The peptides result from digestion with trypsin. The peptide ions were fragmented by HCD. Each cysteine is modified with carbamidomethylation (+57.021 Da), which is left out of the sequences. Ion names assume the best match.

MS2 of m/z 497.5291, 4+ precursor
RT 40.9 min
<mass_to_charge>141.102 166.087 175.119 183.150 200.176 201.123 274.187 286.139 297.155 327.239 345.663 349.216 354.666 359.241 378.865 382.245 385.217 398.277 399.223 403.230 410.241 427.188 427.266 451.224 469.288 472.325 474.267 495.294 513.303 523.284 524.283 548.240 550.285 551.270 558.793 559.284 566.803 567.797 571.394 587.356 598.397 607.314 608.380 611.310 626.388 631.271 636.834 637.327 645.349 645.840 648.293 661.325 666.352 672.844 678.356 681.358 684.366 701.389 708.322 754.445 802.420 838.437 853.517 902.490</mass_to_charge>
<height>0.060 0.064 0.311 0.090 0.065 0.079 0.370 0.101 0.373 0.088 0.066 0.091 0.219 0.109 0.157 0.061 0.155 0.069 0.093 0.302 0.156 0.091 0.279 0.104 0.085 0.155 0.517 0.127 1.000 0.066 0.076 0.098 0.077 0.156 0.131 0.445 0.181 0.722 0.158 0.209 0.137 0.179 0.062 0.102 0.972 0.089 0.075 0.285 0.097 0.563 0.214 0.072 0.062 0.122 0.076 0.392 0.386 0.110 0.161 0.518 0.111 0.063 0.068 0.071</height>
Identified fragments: -
Candidate peptides: no confident match
Neutral mass: 1986.087 Da